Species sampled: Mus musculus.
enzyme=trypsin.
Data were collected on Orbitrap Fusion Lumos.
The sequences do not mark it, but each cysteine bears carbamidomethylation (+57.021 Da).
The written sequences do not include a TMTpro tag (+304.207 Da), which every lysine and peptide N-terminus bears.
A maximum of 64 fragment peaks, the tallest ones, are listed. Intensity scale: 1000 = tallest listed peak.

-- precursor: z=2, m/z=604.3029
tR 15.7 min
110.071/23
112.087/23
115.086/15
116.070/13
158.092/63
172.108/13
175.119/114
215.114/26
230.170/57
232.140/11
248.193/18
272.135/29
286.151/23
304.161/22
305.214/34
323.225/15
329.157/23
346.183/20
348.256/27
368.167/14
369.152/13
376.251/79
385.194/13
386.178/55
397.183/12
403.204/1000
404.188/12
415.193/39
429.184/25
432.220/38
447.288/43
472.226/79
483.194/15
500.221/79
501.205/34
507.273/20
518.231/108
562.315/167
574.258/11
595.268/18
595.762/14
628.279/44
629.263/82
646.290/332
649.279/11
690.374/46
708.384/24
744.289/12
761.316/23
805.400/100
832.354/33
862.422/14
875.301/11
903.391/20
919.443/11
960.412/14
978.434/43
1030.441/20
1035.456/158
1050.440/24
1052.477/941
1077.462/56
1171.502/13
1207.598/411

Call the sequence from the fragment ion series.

Since the precursor at m/z 604.3029 has charge 2+, its neutral mass is 1206.591 Da.

The y-ion series, read from the C-terminus, with a start of 19.018 (water plus a proton):
y1 175.119: +156.101 = R
y2 232.140: +57.021 = G
y? 346.183: +114.043 = tentatively N, or G + G
y? 403.204: +57.021 = G
y? 518.231: +115.027 = tentatively D
y? 646.290: +128.059 = Q
y? 761.316: +115.026 = D
y? 832.354: +71.038 = A
Whole peptide (MH+) minus the last y ion: 375.24 = A with the terminal +304.21

Here is the b series, read from the N-terminus and starting from a proton (1.007):
b1 376.251: +375.244 = A with the terminal +304.21
b2 447.288: +71.037 = A
b3 562.315: +115.027 = D
b4 690.374: +128.059 = Q
b5 805.400: +115.026 = tentatively D
b6 862.422: +57.022 = G
b7 919.443: +57.021 = G
Gap from the last b ion to MH+ - H2O: 270.14 = a gap (could be N + R, in either order)

The complement of y 232.140 lies 57.02 from b 919.443: G

What the steps support is AADQ{115.026}GGGGR; they leave the rest open.

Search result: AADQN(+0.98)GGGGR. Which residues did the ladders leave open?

115.026 Da is N(+0.98), whose residues add up to 115.027.
Whole peptide: calculated 1206.591 Da, measured 1206.591.

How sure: 0.99
Peaks accounted for: 112.09 Imm-R-NH3, 158.09 y1-NH3, 175.12 y1, 215.11 y2-NH3, 232.14 y2, 272.14 y3-NH3, 305.21 whole tag, 329.16 y4-NH3, 346.18 y4, 348.26 a1, 376.25 b1, 386.18 y5-NH3, 403.20 y5, 447.29 b2, 501.21 y6-NH3, 518.23 y6, 562.32 b3, 629.26 y7-NH3, 646.29 y7, 690.37 b4, 744.29 y8-NH3, 761.32 y8, 805.40 b5, 832.35 y9, 862.42 b6, 919.44 b7, 1207.60 parent